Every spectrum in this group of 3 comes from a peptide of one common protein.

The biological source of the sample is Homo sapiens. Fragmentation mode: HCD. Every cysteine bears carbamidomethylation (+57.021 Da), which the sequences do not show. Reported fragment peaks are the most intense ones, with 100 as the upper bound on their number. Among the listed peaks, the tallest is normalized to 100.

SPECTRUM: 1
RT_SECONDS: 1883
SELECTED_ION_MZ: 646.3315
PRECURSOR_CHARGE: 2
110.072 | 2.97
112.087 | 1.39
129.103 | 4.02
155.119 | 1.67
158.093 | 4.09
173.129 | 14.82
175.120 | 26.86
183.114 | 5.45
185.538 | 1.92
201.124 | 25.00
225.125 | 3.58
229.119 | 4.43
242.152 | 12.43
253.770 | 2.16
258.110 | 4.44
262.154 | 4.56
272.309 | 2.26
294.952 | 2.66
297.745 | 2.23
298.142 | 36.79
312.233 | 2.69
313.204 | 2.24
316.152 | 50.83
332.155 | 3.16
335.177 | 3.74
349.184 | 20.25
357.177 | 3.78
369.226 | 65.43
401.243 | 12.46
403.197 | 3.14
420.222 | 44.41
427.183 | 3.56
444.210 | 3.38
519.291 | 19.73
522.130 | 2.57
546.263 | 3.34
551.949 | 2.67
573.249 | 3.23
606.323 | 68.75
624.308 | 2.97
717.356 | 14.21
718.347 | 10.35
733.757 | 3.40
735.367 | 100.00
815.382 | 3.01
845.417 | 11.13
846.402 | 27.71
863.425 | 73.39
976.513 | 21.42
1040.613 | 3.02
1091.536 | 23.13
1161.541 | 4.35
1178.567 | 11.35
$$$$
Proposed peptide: LSDLQESVASSR
Confidence in the match: 0.99
Assignments: 112.087 = immonium R-NH3; 158.093 = y1-NH3+; 173.129 = a2+; 175.120 = y1+; 183.114 = b2-H2O+; 201.124 = b2+; 229.119 = int(DL); 242.152 = int(LQ); 258.110 = int(QE); 262.154 = y2+; 298.142 = b3-H2O+; 316.152 = b3+; 332.155 = y3-NH3+; 349.184 = y3+; 357.177 = int(DLQ); 403.197 = y4-NH3+; 420.222 = y4+; 444.210 = int(SDLQ); 519.291 = y5+; 606.323 = y6+; 717.356 = y7-H2O+; 735.367 = y7+; 845.417 = y8-H2O+; 846.402 = y8-NH3+; 863.425 = y8+; 976.513 = y9+; 1091.536 = y10+; 1161.541 = y11-NH3+; 1178.567 = y11+

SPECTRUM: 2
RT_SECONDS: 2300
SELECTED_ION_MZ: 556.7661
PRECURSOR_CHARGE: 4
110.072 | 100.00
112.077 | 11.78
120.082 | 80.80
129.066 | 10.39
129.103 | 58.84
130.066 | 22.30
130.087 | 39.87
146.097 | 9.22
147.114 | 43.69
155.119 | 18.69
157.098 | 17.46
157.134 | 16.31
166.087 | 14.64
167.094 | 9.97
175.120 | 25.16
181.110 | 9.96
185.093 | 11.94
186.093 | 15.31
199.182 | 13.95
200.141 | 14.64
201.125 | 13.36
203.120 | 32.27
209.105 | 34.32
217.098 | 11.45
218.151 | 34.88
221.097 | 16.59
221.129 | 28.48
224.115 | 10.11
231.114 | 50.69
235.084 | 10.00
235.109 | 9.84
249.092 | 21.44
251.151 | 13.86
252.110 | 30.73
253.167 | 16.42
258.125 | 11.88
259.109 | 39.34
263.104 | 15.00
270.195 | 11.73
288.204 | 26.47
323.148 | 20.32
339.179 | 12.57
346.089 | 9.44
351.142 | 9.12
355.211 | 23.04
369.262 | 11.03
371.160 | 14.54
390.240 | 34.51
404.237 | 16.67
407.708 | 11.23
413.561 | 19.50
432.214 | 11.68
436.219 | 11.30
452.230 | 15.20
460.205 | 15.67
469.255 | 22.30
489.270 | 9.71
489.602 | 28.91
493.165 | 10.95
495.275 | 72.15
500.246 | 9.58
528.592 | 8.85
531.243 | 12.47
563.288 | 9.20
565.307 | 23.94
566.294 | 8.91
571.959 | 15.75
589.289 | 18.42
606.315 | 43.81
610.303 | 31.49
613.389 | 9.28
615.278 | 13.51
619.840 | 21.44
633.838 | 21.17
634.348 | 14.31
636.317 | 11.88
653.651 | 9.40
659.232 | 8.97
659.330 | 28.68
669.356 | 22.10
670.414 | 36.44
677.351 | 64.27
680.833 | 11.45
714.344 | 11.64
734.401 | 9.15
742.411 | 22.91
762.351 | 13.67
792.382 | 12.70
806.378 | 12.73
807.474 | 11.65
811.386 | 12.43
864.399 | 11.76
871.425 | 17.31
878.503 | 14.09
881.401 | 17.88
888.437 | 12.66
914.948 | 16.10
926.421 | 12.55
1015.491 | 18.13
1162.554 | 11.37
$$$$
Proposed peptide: M[Oxidation]TFDDDIRVPFGHAHNHAK
Confidence in the match: 0.99
Assignments: 110.072 = immonium H; 120.082 = immonium F; 129.103 = y1-H2O+; 130.087 = y1-NH3+; 147.114 = y1+; 185.093 = b2-CH4SO+; 200.141 = y2-H2O+; 201.125 = y2-NH3+; 218.151 = y2+; 221.097 = a2+; 249.092 = b2+; 323.148 = int(AHN); 339.179 = y6++; 346.089 = int(DDD); 355.211 = y3+; 369.262 = int(IRV); 407.708 = y7++; 436.219 = y8++; 452.230 = y4-NH3+; 460.205 = int(HAHN); 469.255 = y4+; 495.275 = y13+++; 500.246 = int(DDIR); 571.959 = y15+++; 589.289 = y5-NH3+; 606.315 = y5+; 610.303 = y16+++; 659.330 = y17+++; 677.351 = y6+; 742.411 = y13++; 871.425 = y8+; 914.948 = y16++; 926.421 = b16-H2O++

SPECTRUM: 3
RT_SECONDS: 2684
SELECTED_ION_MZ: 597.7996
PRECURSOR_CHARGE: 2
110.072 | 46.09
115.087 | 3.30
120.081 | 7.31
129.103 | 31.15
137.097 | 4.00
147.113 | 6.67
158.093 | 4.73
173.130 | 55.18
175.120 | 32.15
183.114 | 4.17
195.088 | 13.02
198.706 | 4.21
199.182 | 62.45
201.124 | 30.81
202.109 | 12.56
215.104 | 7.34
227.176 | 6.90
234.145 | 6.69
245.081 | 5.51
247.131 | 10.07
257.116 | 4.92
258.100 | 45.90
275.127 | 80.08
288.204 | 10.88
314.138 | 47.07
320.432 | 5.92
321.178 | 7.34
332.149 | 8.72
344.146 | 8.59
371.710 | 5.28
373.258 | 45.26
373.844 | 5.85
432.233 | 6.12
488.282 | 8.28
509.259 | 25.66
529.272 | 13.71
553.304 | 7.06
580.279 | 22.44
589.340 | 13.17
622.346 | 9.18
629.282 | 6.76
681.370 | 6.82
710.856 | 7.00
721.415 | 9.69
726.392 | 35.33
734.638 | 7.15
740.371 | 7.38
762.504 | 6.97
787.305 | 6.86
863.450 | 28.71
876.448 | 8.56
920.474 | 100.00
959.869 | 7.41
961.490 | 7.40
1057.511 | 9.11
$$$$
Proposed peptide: HHGHHTDVVR
Confidence in the match: 0.99
Assignments: 110.072 = immonium H; 158.093 = y1-NH3+; 175.120 = y1+; 195.088 = int(HG); 215.104 = int(DV); 247.131 = a2+; 257.116 = b2-H2O+; 275.127 = b2+; 314.138 = b3-H2O+; 332.149 = b3+; 373.258 = y3+; 432.233 = y7++; 488.282 = y4+; 529.272 = y9++; 589.340 = y5+; 726.392 = y6+; 863.450 = y7+; 920.474 = y8+

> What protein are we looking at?
Armadillo repeat-containing protein 6 (ARMC6, Q6NXE6).

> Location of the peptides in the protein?
LSDLQESVASSR (95-106), HHGHHTDVVR (231-240), MTFDDDIRVPFGHAHNHAK (249-267).

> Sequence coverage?
41 of the 501 residues, or 8%.